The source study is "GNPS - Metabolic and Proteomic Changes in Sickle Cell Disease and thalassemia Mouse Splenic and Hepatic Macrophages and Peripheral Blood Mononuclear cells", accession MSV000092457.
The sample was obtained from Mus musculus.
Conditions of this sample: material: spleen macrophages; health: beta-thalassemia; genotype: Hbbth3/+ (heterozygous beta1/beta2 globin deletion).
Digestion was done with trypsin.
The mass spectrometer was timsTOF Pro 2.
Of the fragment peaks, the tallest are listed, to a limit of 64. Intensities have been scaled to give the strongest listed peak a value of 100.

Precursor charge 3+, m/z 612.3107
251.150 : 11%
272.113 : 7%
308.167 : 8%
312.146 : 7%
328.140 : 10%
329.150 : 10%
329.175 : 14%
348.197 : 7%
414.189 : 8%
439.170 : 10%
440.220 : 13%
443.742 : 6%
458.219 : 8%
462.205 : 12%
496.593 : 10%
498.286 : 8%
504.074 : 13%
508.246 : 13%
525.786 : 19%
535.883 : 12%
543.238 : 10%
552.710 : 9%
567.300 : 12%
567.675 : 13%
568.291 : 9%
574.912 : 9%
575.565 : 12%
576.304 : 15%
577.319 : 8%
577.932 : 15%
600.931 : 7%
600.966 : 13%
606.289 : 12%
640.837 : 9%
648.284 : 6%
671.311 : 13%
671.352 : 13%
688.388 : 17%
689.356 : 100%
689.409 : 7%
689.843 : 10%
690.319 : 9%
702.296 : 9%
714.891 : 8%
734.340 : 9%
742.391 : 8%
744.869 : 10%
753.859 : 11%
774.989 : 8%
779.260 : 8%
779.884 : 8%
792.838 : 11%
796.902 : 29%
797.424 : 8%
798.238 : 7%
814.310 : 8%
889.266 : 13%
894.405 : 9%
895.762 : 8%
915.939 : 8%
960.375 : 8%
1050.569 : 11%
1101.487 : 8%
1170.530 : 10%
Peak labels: [(440.220, "b4-H2O"), (458.219, "b4"), (525.786, "y9++"), (567.300, "y10-H2O++"), (576.304, "y10++"), (640.837, "y11++"), (688.388, "y6"), (689.356, "y12++"), (690.319, "internal PETPQH"), (744.869, "y13-NH3++"), (796.902, "y14++"), (1050.569, "y9")]
Top candidate: EISQPETPQHKPSTQK (probable)
Modified residues: none
Formula: C78H127N23O28
Mass error: -6.4 ppm
Backbone bonds with an ion: 6 of 15
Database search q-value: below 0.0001
Species: Mus musculus
Order not shown by the fragments: E1-I2, S3-Q4, P8-H10, K11-K16